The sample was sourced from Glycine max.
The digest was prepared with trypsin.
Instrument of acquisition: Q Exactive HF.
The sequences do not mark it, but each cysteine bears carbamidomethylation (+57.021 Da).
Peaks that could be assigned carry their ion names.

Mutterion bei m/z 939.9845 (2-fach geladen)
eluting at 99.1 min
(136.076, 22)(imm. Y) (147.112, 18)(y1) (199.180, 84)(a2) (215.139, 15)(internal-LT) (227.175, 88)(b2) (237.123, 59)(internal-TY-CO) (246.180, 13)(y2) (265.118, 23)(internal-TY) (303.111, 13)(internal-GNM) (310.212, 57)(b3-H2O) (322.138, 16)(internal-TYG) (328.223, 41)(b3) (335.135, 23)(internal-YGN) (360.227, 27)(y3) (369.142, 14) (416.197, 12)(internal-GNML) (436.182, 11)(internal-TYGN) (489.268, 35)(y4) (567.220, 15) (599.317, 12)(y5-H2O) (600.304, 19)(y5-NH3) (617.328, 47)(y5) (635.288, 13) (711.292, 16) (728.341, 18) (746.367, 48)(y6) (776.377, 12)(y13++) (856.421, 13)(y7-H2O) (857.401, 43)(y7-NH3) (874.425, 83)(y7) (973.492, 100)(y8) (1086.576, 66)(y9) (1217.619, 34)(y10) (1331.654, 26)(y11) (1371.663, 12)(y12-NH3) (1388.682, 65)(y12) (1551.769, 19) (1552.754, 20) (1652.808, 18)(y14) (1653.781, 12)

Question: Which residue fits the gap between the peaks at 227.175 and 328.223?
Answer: A gap of 101.048 fits threonine (T), residue mass 101.048.

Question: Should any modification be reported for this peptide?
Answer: None to report.

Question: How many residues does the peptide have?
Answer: 16 residues long.

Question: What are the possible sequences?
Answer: LLTYGNMLVQEQENVK
Confidence in the match: high, 99%
Runners-up: none found